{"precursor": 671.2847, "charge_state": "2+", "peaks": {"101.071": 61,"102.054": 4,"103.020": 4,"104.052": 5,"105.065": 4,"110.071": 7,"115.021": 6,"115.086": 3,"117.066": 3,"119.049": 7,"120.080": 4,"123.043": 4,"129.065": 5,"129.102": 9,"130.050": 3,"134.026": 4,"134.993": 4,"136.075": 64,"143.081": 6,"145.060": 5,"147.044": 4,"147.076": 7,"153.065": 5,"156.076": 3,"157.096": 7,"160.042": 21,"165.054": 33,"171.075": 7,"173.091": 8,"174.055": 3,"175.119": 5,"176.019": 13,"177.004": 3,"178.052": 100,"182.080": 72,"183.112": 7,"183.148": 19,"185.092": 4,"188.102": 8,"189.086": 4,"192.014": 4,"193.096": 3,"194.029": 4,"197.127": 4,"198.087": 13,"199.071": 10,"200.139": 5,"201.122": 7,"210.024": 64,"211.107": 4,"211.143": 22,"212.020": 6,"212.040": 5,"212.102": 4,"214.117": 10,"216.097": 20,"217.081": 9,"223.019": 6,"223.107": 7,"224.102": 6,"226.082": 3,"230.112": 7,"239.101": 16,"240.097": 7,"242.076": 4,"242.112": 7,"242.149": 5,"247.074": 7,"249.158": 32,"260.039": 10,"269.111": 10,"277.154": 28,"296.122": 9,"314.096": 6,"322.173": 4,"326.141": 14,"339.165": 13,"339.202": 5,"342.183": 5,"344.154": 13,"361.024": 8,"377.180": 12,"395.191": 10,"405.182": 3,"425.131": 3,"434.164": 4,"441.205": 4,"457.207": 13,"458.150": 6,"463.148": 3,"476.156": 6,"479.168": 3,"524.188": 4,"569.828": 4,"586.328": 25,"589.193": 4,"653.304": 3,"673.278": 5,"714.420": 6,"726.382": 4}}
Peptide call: NTQPIMDTDGSY, 99%
Elemental formula: C55H84N14O23S
Monoisotopic mass: 1340.5554 Da
Error: -0.4 ppm
Explained intensity: 30%
Bonds covered: 5 of 11
Peptide ends: one end was not made by the enzyme
Residues whose order the peaks leave open: N1-T2, I5-G10
Peak identities:
182.080 → y1
269.111 → y2
216.097 → b2
344.154 → b3
441.205 → b4
198.087 → b2-H2O
199.071 → b2-NH3
326.141 → b3-H2O
188.102 → a2
339.202 → QPI internal
342.183 → PIM internal
457.207 → PIMD internal
463.148 → MDTD internal
673.278 → PIMDTD internal
101.071 → Imm-Q
104.052 → Imm-M
136.075 → Imm-Y

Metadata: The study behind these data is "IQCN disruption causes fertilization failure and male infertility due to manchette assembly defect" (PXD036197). Organism: Mus musculus. The peptides come from proteins digested with trypsin. Measurements were performed with Q Exactive HF as the instrument. Peaks come from MaxQuant's processed lists, in which most multiply charged fragments are given as 1+.